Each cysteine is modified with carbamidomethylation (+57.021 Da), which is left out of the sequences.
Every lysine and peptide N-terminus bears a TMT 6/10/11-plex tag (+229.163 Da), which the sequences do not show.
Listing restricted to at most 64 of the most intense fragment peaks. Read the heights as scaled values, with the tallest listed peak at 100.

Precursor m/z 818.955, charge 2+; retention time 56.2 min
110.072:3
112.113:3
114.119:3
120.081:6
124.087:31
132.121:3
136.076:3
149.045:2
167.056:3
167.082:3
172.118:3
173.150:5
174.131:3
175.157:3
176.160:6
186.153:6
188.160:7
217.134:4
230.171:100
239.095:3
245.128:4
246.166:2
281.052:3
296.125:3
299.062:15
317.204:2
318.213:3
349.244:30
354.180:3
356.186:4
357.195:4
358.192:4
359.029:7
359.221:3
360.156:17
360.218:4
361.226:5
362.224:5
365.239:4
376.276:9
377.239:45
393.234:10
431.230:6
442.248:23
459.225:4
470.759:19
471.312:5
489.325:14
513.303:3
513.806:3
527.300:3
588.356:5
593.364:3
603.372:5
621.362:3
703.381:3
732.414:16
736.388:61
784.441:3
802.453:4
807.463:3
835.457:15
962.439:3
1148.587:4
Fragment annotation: 120.081 (F immonium), 230.171 (cleaved tag), 349.244 (a(1)), 360.156 (int PFD), 376.276 (y(1)), 377.239 (b(1)), 459.225 (int PFDV), 471.312 (y(2)-H2O), 489.325 (y(2)), 593.364 (a(3)), 621.362 (b(3)), 736.388 (b(4)), 784.441 (y(5)-H2O), 802.453 (y(5)), 807.463 (a(5)), 835.457 (b(5)), 1148.587 (b(8))
Proposed sequence: FPFDVPSEP(ox)K (0.90)
PTMs: oxidation on P9
Formula: C72[13C]8H119N13[15N]2O21
Monoisotopic mass: 1635.8914 Da
Intensity explained: 55%
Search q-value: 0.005
Protein match: Titin (Ttn, A2ASS6)
Protein positions: 20876-20885
Taxon: Mus musculus
Order taken from the database: P2-F3, P6-E8

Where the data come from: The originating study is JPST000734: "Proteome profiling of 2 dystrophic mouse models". The sample under study is from Mus musculus. Recorded for this sample: strain: C57BL/6 background; material: tibialis anterior muscle; health: mixed: healthy and Duchenne muscular dystrophy models; multiplexed genotypes: wild type, mdx, mdx52 (3 mice each); fraction: IEF fraction 42. Cleaved with trypsin. Note that the data were acquired on Q Exactive with HCD fragmentation.